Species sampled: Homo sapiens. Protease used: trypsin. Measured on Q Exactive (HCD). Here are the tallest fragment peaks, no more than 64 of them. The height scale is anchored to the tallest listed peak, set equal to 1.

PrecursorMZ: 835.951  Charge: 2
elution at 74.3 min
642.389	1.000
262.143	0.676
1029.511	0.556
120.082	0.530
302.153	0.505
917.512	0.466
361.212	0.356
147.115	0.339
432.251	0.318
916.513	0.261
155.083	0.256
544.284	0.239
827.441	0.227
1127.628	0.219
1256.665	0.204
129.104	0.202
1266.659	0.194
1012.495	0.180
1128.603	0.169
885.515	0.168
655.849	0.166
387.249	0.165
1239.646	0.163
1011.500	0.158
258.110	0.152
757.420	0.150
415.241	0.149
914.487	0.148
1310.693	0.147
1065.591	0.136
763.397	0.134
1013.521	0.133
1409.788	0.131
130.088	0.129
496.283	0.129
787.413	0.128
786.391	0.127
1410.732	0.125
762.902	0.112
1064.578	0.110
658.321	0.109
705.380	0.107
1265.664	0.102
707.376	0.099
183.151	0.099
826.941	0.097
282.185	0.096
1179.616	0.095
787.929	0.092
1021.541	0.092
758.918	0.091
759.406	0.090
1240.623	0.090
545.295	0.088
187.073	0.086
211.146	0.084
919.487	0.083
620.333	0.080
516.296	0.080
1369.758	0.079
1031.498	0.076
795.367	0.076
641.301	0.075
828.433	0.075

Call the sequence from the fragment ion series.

For precursor m/z 835.951 and charge 2+: neutral mass 1669.887 Da.

Start at 19.018 (water plus a proton) and follow the y series from the C-terminus:
y1 147.115: +128.097 = K
y2 262.143: +115.028 = D
y3 361.212: +99.069 = V
y4 432.251: +71.039 = A
y6 642.389: +210.138 = possibly L/I + P (order not shown)
y7 757.420: +115.031 = D
y8 885.515: +128.095 = K
y10 1127.628: +242.113 = possibly E + L/I, or N + Q (order not shown)
y11 1256.665: +129.037 = E
y12 1369.758: +113.093 = L/I
Intact peptide (MH+) less the final y ion: 301.14 = unidentified residues

b series, N-terminal end first, starting from the mass of a proton (1.007):
b2 155.083: +154.076 = possibly G + P (order not shown)
b3 302.153: +147.070 = F
b4 415.241: +113.088 = L/I
b5 544.284: +129.043 = E
b6 658.321: +114.037 = N
b7 786.391: +128.070 = Q
b8 914.487: +128.096 = K
b9 1029.511: +115.024 = D
b11 1239.646: +210.135 = possibly L/I + P (order not shown)
b12 1310.693: +71.047 = A
(MH+ - H2O) less the final b ion: 342.19 = possibly R + W (order not shown)

The steps fix [gap 154.076]FLENQKD[gap 210.135]AVDK, where a mass stands for residues that they leave open. Mass does not tell L from I, so L stands for either.

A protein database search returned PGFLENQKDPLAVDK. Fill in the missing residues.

Gap 154.076 -> PG (154.074)
Gap 210.135 -> PL (210.137)
Whole peptide: calculated 1669.868 Da, measured 1669.887.

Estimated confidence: high, 99%
Fragment ions: imm F = 120.082; y1-H2O = 129.104; y1-NH3 = 130.088; y1 = 147.115; b2 = 155.083; int PL-CO = 183.151; int PL = 211.146; y2 = 262.143; int PLA = 282.185; b3 = 302.153; y3 = 361.212; b4 = 415.241; y4 = 432.251; int PLAVD = 496.283; b5 = 544.284; b11 2+ = 620.333; b6-NH3 = 641.301; y6 = 642.389; b12 2+ = 655.849; b6 = 658.321; b13 2+ = 705.380; y7 = 757.420; y13 2+ = 758.918; b14 2+ = 762.902; b14 2+ isotope = 763.397; b7 = 786.391; precursor-H2O 2+ = 826.941; precursor-NH3 2+ = 827.441; y8 = 885.515; b8 = 914.487; b9-H2O = 1011.500; b9-NH3 = 1012.495; b9 = 1029.511; y10 = 1127.628; b11 = 1239.646; y11 = 1256.665; b12 = 1310.693; y12 = 1369.758